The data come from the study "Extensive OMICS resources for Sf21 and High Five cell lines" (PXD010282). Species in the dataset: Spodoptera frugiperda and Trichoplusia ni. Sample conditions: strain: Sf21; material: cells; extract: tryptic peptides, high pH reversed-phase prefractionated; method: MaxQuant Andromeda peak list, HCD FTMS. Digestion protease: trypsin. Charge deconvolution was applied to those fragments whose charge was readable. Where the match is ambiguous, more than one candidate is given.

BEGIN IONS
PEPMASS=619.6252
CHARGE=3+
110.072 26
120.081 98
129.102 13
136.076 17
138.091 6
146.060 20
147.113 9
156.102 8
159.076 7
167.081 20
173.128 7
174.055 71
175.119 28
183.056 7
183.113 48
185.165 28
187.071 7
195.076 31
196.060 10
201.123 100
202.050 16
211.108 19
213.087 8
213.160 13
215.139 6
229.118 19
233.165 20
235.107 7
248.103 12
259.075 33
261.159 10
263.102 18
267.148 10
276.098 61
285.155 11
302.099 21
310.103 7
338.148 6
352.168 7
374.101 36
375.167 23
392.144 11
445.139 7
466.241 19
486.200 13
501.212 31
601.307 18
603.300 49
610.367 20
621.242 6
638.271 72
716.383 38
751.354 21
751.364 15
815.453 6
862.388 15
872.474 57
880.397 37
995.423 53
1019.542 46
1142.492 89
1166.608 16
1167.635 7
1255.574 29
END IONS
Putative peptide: EM[Oxidation]DADIFFGVIHYQR
How sure: 0.99
Mods: oxidation on M2
Molecular formula: C84H121N21O25S
Error: -1.4 ppm
Matched intensity: 32%
Bond coverage: 8 of 14
Order taken from the database: E1-I6, Y13-Q14
Peak annotations: H immonium at 110.072; F immonium at 120.081; Y immonium at 136.076; y1 at 175.119; b2-CH4SO at 213.087; b2-H2O at 259.075; int. DAD at 302.099; int. FFG at 352.168; b3-H2O at 374.101; b4-H2O at 445.139; y3 at 466.241; y4 at 603.300; y5 at 716.383; y6 at 815.453; y7 at 872.474; y8 at 1019.542; y9 at 1166.608